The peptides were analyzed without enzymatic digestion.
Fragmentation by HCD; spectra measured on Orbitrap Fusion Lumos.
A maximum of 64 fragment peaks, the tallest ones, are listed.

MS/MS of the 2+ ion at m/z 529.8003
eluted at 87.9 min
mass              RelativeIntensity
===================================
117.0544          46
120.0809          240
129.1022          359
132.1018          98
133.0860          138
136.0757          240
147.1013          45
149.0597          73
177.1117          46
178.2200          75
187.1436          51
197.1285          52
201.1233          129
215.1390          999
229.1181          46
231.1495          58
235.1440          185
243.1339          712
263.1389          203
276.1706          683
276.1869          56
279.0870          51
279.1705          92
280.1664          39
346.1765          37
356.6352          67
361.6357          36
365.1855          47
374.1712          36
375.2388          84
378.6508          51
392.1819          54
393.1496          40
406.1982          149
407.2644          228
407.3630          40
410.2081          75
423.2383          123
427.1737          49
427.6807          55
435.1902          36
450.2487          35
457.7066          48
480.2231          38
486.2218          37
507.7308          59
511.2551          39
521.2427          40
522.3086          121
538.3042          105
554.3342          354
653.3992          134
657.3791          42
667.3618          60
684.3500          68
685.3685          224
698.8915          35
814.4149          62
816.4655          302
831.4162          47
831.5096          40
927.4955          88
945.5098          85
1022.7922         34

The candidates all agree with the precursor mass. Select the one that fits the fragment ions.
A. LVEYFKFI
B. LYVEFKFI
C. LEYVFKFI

Answer: C
b and y ions matched: 6 for A, 6 for B and 10 for C.

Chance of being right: 0.99
Interpreted peaks: 120.0809 [F immonium], 132.1018 [y1], 136.0757 [Y immonium], 215.1390 [a2], 235.1440 [internal YV-CO], 243.1339 [b2], 263.1389 [internal YV], 276.1706 [internal FK], 279.1705 [y2], 374.1712 [internal EYV-H2O], 375.2388 [internal VFK], 392.1819 [internal EYV], 406.1982 [b3], 407.2644 [y3], 410.2081 [internal YVF], 423.2383 [internal FKF], 522.3086 [internal VFKF], 538.3042 [internal YVFK], 554.3342 [y4], 653.3992 [y5], 816.4655 [y6], 927.4955 [b7], 945.5098 [y7]